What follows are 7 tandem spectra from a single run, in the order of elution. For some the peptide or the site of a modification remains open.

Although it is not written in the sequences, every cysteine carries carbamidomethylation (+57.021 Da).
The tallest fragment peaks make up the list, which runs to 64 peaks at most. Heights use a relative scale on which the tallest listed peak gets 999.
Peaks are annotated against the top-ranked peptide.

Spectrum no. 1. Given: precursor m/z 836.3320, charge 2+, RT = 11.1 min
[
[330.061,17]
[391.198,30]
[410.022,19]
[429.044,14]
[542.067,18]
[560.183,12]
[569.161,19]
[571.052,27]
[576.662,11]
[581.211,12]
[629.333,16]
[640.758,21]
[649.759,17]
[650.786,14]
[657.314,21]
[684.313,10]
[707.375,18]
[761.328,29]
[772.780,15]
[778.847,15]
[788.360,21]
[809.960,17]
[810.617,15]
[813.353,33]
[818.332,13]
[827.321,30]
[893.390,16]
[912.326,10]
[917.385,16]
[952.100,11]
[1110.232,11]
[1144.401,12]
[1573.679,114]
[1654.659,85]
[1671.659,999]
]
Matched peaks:
761.328	y7
1144.401	y10
391.198	b3
917.385	y9-98
649.759	y12-98^2+
813.353	b7-98
827.321	precursor-18^2+
1671.659	precursor
Peptide call: KFDHESS(ph)PGTDEDK (about even, 60%) / KFDHES(ph)SPGTDEDK (less likely, 25%)
The fragments leave the site open.

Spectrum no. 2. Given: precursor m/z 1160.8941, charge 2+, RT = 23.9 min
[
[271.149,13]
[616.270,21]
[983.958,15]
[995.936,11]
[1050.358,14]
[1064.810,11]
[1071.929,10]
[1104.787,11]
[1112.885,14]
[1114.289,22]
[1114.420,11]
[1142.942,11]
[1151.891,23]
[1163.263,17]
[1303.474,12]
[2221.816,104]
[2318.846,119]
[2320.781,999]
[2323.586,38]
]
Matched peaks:
616.270	b5
1151.891	precursor-18^2+
2320.781	precursor
Peptide call: (pyro)-QKFNDS(ph)EGDDTEETEDY(ph)R (less likely, 20%) / (pyro)-QKFNDSEGDDTEET(ph)EDY(ph)R (less likely, 15%) / (pyro)-QKFNDSEGDDT(ph)EETEDY(ph)R (less likely, 10%) / other (about even, 55%)
The fragments leave the site open.

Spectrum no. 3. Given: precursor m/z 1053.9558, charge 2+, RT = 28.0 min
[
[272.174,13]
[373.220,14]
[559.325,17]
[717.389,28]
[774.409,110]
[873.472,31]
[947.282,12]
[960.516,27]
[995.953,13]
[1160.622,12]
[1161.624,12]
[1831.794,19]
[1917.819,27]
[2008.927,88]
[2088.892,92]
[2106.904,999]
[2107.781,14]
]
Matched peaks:
272.174	y2
373.220	y3
559.325	y5
717.389	y7
774.409	y8
873.472	y9
960.516	y10
1160.622	y12
1831.794	y17
947.282	b8
2106.904	precursor
1161.624	y12 isotope
Peptide call: TSSTCS(ph)NESLSVGGTSVTPR (about even, 45%) / TSST(ph)CSNESLSVGGTSVTPR (less likely, 20%) / TSS(ph)TCSNESLSVGGTSVTPR (less likely, 5%) / TS(ph)STCSNESLSVGGTSVTPR (less likely, 5%) / other (less likely, 25%)
The fragments leave the site open.

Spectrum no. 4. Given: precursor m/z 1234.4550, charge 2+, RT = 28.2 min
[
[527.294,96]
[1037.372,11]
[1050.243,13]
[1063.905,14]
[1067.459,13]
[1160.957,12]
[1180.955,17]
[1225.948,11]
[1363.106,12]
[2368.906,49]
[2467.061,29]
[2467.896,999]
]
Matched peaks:
527.294	y5
1225.948	precursor-17^2+
2467.896	precursor
Peptide call: S(ph)NCLGTDEDSQDSS(ph)DGIPSAPR (less likely, 10%) / S(ph)NCLGTDEDSQDS(ph)SDGIPSAPR (less likely, 10%) / SNCLGTDEDSQDS(ph)S(ph)DGIPSAPR (less likely, 5%) / SNCLGTDEDS(ph)QDSS(ph)DGIPSAPR (less likely, 5%) / other (more likely than not, 70%)
The fragments leave the site open.

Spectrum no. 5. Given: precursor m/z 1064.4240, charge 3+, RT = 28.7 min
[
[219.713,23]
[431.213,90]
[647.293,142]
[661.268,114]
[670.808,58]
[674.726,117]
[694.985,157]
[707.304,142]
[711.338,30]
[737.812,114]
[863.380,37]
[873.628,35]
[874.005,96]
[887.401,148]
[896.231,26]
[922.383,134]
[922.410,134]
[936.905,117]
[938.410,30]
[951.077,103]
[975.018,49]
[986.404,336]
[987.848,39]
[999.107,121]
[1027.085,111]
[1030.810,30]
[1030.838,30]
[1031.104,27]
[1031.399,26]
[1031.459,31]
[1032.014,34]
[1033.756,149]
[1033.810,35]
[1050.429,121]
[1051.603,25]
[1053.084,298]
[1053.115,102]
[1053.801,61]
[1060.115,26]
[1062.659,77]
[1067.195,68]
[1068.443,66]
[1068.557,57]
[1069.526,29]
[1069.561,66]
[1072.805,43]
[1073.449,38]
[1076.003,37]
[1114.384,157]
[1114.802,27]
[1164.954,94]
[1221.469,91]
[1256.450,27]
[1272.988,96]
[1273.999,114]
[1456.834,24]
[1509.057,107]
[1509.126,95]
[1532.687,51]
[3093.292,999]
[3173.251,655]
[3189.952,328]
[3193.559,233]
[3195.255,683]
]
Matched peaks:
674.726	y10^2+
1050.429	y17^2+
1164.954	y19^2+
1272.988	y21^2+
431.213	b4
647.293	b6
863.380	b8
1221.469	b11
922.410	b17^2+
1509.057	b26^2+
661.268	y11-98^2+
936.905	y16-98^2+
707.304	b13-18^2+
Peptide call: GHHVTDSENDEPLNLNASDS(ph)ES(ph)EELHR (about even, 40%) / GHHVTDSENDEPLNLNAS(ph)DSES(ph)EELHR (less likely, 30%) / GHHVTDSENDEPLNLNAS(ph)DS(ph)ESEELHR (less likely, 20%)
The fragments leave the site open.

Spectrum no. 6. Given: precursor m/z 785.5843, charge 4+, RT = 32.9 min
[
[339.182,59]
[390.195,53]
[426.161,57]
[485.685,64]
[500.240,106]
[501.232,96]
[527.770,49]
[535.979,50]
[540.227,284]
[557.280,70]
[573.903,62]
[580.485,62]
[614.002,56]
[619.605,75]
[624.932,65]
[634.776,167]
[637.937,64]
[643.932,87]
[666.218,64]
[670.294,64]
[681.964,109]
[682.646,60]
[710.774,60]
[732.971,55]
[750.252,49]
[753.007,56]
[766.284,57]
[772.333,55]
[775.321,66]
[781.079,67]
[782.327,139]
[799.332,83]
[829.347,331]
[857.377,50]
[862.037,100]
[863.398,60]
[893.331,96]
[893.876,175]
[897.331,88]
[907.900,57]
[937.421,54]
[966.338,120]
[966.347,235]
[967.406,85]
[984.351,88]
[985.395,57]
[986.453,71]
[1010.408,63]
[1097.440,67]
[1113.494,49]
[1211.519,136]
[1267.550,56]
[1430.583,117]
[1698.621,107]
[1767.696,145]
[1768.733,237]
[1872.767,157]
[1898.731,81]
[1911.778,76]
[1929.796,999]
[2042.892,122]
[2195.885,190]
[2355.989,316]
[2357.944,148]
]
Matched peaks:
829.347	y14^2+
1872.767	y16
624.932	y16^3+
1929.796	y17
643.932	y17^3+
2042.892	y18
897.331	b7
984.351	b8
1097.440	b9
1267.550	b11
799.332	b14^2+
1768.733	y15-17
1911.778	y17-18
1113.494	y20-17^2+
966.347	b8-18
500.240	b9-98^2+
540.227	b9-18^2+
781.079	precursor-18^4+
Peptide call: KDS(ph)EEEVSLLGSQDIEEGNHQVEDGCR (highly likely, 85%) / KDSEEEVS(ph)LLGSQDIEEGNHQVEDGCR (less likely, 5%)
The fragments leave the site open.

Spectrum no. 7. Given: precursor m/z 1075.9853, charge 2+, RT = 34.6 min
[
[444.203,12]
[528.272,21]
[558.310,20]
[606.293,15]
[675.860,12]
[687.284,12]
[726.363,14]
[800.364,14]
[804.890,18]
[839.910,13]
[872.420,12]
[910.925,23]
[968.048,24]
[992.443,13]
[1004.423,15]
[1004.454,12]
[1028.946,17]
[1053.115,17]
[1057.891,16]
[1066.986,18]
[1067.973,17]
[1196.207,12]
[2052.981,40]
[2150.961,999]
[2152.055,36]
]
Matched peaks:
1004.454	b11
1066.986	precursor-18^2+
2150.961	precursor
Peptide call: SEDSGIGLSASS(ph)PELSEHLR (less likely, 35%) / SEDSGIGLSASSPELS(ph)EHLR (less likely, 20%) / other (about even, 45%)
The fragments leave the site open.

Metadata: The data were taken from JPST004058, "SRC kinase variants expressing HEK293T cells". Species: Homo sapiens. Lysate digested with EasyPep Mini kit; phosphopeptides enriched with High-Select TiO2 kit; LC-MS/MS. Conditions of this sample: strain: HEK293T; material: cell lysate; extract: TiO2 phosphopeptide enrichment; genotype: GFP only (control). Proteins were cut into peptides with trypsin.